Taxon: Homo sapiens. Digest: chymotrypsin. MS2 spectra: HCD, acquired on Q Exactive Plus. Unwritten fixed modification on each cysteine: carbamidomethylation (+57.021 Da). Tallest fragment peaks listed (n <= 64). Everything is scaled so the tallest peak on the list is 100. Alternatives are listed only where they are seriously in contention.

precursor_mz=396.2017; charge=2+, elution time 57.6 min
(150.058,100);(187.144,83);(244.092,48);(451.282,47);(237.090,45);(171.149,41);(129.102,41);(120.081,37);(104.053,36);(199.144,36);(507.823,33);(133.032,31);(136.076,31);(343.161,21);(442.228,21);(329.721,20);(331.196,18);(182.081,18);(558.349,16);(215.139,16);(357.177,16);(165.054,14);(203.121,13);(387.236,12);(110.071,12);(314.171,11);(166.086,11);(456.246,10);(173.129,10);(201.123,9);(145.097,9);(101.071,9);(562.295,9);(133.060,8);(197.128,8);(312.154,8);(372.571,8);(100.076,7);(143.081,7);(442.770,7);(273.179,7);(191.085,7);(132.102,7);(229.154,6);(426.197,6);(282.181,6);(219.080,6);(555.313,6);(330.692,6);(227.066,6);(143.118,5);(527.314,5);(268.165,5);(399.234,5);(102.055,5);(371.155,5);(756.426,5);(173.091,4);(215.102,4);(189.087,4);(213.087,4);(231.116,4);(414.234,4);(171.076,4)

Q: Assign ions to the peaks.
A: 150.058 is y1 +M, 237.090 is y2 +S, 199.144 is b2 +VV, 314.171 is b3 +D, 442.228 is b4 +Q, 555.313 is b5 +L, 219.080 is y2-H2O, 171.149 is a2, 414.234 is a4, 527.314 is a5, 343.161 is int VDQ, 357.177 is int DQL, 456.246 is int VDQL, 101.071 is imm Q, 104.053 is imm M

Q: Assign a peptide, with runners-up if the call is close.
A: VVDQLSM
Certainty: 99%

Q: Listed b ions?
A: b2, b3, b4 and b5.

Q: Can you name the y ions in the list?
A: y1 and y2.